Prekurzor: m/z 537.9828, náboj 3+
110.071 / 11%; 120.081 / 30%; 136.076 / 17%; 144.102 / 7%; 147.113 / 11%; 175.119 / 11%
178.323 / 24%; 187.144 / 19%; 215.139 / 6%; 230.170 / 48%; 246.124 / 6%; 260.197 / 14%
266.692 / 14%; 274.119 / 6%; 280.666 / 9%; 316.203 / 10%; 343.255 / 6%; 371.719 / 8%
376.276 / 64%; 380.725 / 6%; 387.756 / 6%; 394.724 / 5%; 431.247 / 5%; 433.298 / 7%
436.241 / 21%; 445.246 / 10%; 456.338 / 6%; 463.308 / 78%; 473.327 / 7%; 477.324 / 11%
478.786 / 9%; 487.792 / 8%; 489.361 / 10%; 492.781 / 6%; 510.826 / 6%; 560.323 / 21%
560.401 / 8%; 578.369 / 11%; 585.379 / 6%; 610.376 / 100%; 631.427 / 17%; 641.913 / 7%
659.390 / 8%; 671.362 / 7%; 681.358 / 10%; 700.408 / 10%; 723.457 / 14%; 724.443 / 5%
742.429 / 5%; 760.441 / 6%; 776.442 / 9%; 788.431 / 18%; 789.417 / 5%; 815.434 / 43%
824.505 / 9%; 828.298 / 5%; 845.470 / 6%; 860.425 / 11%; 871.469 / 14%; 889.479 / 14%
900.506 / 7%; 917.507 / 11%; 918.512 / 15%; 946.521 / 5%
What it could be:
#1 K[TMT6plex]SDVETIFSK[TMT6plex] (confidence 0.75)
#2 [TMT6plex]-KSDVETIFSK[TMT6plex] (confidence 0.20)
Protein: RNA-binding protein Raly (RALY, Q9UKM9)
Fragment annotation, taking the likeliest candidate: {"120.081": "F immonium", "187.144": "internal TI-CO", "215.139": "internal TI", "230.170": "intact tag", "280.666": "b3²⁺", "376.276": "y1", "394.724": "b5²⁺", "436.241": "b6-H2O²⁺", "445.246": "b6²⁺", "463.308": "y2", "492.781": "b7-H2O²⁺", "560.323": "b3", "610.376": "y3", "659.390": "b4", "723.457": "y4", "760.441": "a5", "788.431": "b5", "824.505": "y5", "871.469": "b6-H2O", "889.479": "b6"}

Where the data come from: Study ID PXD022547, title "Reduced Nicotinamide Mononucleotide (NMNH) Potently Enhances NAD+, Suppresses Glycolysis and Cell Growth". Species: Homo sapiens. Recorded for this sample: material: cultured cells. The protease used was trypsin. Spectra were acquired by HCD fragmentation; the instrument was Orbitrap Fusion Lumos.